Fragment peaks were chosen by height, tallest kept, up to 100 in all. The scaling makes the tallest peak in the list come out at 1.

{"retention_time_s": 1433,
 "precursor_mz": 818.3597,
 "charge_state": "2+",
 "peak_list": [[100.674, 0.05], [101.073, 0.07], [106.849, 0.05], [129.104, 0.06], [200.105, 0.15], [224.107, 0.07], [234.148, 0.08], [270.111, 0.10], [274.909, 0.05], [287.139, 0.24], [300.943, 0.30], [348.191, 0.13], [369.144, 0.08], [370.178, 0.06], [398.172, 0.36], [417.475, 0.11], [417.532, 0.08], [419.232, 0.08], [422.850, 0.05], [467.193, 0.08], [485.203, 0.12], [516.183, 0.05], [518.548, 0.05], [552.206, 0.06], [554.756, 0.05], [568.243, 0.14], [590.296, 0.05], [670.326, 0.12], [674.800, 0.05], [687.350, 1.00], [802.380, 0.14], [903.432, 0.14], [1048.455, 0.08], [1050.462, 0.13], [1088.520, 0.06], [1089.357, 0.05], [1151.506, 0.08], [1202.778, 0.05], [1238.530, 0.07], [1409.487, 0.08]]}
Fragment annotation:
101.073  imm Q
129.104  y1-H2O
200.105  int(AQ)
234.148  y2
270.111  b3
287.139  int(SAQ)
348.191  y3
370.178  a4
398.172  b4
419.232  y4
467.193  b5-H2O
485.203  b5
568.243  b6-H2O
590.296  y6
670.326  y7-NH3
674.800  y13-H2O²⁺
687.350  y7
802.380  y8
903.432  y9
1050.462  y10
1151.506  y11
1238.530  y12
Likeliest peptide: (pyro)-QSAQSTM(ox)TDPGNANSK (prob. 99%)
Formula: C63H102N20O29S
Theoretical neutral mass: 1634.6842 Da
Precursor error: +12.6 ppm
Stretches of unproven order: Q1-A3, G11-N12, S15-K16

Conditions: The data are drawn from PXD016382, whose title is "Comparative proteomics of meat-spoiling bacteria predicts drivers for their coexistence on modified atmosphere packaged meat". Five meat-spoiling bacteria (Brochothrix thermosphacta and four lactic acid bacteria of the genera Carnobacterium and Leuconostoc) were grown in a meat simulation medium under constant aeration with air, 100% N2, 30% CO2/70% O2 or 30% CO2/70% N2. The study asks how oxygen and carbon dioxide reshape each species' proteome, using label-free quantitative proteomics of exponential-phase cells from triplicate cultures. Experimental condition: material: bacterial cells; medium: meat simulation medium; time: exponential growth phase. The enzyme used for digestion was trypsin. Precursors were fragmented using HCD; instrument: Q Exactive HF-X.